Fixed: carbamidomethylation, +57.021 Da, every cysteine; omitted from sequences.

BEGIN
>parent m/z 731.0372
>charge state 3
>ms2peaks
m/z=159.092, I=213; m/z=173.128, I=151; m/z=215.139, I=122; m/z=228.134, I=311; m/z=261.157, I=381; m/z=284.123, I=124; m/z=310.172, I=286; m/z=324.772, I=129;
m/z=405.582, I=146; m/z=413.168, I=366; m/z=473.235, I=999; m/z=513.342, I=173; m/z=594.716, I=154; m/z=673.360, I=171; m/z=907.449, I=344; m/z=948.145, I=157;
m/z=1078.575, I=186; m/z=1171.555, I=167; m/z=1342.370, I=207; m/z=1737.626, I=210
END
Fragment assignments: 261.157 -> y2 +NK | 473.235 -> y4 +PN(deam) | 673.360 -> y6 +TV | 907.449 -> y8 +YA | 228.134 -> b2 +IN | 1171.555 -> b11 | 310.172 -> b3-NH3 | 284.123 -> int(PGE) | 413.168 -> int(PGEE)
Candidate sequences:
#1 INVDVFAPGEEIYATVPN(deam)NK	fairly confident
#2 INVDVFAPGEEIYATVPNN(deam)K	doubtful
Modifications: deamidation on N18
Calculated mass: 2190.0845 Da
Precursor error: +2.4 ppm
Explained intensity: 63%
Bond coverage: 6 of 19
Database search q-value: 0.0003
Order taken from the database: I1-N2, V3-E11, Y13-A14, T15-V16, P17-N18, N19-K20

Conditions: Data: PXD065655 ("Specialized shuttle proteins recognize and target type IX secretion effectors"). Species of origin: Flavobacterium johnsoniae. Sample details: strain: CJ1827 (streptomycin-resistant derivative of ATCC 17061); material: cell lysate; medium: Casitone Yeast Extract (CYE); extract: anti-GFP co-immunoprecipitation after DSSO cross-linking. Protease: trypsin. The mass spectrometer used for acquisition was Q Exactive Plus. Multiply charged fragments may be listed at their singly charged m/z, since the data were charge-deconvoluted.